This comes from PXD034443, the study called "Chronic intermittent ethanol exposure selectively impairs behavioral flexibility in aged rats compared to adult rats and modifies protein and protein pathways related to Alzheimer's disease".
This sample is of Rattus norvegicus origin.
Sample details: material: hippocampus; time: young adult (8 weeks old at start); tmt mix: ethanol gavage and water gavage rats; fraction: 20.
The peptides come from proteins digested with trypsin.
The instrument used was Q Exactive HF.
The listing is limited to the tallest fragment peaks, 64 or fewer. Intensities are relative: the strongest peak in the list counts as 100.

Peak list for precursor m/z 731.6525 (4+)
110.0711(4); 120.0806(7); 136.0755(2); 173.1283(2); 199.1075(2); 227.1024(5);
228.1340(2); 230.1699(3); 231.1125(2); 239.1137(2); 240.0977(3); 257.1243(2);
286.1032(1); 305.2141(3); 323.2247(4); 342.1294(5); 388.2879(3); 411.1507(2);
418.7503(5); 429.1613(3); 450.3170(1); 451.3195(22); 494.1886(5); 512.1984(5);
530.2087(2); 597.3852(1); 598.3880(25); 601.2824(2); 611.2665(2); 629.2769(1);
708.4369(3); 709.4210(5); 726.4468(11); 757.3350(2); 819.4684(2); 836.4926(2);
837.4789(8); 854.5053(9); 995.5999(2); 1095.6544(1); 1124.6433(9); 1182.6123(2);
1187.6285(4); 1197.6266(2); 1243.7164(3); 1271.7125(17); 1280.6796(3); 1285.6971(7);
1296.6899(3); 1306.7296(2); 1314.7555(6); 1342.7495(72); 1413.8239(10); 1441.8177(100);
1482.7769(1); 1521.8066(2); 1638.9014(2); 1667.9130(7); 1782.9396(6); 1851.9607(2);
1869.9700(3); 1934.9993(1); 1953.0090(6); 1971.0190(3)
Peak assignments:
451.32 → y1+ +K(+304.21)
598.39 → y2+ +F
726.45 → y3+ +Q
854.51 → y4+ +Q
1482.78 → y10+
995.60 → b3+ +(+304.21)-EK(+304.21)E
1124.64 → b4+ +E
1271.71 → b5+ +F
1342.75 → b6+ +A
1441.82 → b7+ +V
1667.91 → b9+ +PE
1782.94 → b10+ +N(+0.98)
1869.97 → b11+ +S
1971.02 → b12+ +T
708.44 → y3-H2O+
709.42 → y3-NH3+
836.49 → y4-H2O+
837.48 → y4-NH3+
1851.96 → b11-H2O+
1953.01 → b12-H2O+
1243.72 → a5+
1314.76 → a6+
1413.82 → a7+
199.11 → int PE-CO
227.10 → int PE
228.13 → int VQ
257.12 → int QQ
342.13 → int PEN(+0.98)
429.16 → int PEN(+0.98)S
530.21 → int PEN(+0.98)ST
629.28 → int PEN(+0.98)STV
120.08 → imm(F)
305.21 → cleaved tag
Interpretation: (+304.21)-EK(+304.21)EEFAVPEN(+0.98)STVQQFK(+304.21)
Conf.: 98%
Alternatives: -
PTMs: a TMTpro tag on the N-terminus, a TMTpro tag on K2, deamidation on N10 and a TMTpro tag on K17
Calculated mass: 2922.5796 Da
Bonds covered: 13 of 16
Protein match: Ubiquilin 2 (Ubqln2, D4AA63)
Position in protein: 42-58
Taxon: Rattus norvegicus
Measured neutral mass: 2922.581 Da